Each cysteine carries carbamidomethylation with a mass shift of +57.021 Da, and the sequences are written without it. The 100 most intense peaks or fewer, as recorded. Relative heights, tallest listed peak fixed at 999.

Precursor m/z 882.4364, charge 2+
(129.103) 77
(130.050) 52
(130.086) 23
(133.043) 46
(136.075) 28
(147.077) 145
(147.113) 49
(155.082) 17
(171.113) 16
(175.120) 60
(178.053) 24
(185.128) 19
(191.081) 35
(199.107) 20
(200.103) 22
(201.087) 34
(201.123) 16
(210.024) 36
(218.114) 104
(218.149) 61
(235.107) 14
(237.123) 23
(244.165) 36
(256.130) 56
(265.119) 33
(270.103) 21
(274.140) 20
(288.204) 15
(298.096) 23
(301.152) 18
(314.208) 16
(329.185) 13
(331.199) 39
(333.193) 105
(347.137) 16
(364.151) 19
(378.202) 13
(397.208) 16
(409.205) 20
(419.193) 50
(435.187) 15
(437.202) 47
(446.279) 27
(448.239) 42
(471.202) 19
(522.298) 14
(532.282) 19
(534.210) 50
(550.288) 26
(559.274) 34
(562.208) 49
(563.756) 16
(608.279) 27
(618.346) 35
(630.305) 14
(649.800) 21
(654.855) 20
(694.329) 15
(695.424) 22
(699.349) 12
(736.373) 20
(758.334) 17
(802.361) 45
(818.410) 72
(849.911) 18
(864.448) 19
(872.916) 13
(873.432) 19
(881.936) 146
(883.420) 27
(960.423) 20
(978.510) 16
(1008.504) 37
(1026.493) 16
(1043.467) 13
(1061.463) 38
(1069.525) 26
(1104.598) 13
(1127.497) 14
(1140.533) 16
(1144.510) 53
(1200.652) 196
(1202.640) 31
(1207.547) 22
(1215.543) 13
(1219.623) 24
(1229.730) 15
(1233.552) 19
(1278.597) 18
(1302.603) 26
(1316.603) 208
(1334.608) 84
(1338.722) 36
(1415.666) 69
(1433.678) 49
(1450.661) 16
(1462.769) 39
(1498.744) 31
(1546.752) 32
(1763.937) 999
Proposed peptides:
#1 KTDDVAGDGTTTATVLAQ (prob. 99%)
Modified residues: none
Calculated mass: 1762.8585 Da
Precursor mass error: -0.1 ppm
Share of listed intensity explained: 27%
Protein: Chaperonin GroEL (groL1, A0ABY3Z162)
Protein positions: 79-96
Organism: Streptomyces rimosus
Stretches of unproven order: K1-V5, G7-D8, G9-T10, T12-A13
Annotation:
| m/z | ion |
|---|---|
| 1316.603 | b14-H2O |
| 147.077 | y1 |
| 218.114 | y2 |
| 1334.608 | b14 |
| 1415.666 | b15-H2O |
| 256.130 | int(TTA-H2O) |
| 1144.510 | b12-H2O |
| 130.050 | y1-NH3 |
| 1433.678 | b15 |
| 802.361 | b8 |
| 331.199 | y3 |
| 1061.463 | b11 |
| 201.087 | y2-NH3 |
| 559.274 | b5 |
| 1546.752 | b16 |
| 608.279 | b13-H2O++ |
| 200.103 | y2-H2O |
| 960.423 | b10 |
| 274.140 | int(TTA) |
| 1233.552 | b13 |
| 873.432 | precursor-H2O++ |
| 314.208 | int(TVL) |
| 630.305 | b6 |
| 1215.543 | b13-H2O |
| 1043.467 | b11-H2O |

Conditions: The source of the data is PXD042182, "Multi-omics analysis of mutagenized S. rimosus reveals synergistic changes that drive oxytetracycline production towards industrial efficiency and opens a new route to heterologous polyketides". Taxonomy: Streptomyces rimosus subsp. rimosus. Conditions of this sample: material: cells. The digesting enzyme was trypsin. The peptides were measured on Q Exactive HF. Fragments with a clear isotope pattern were recalculated as singly charged ions.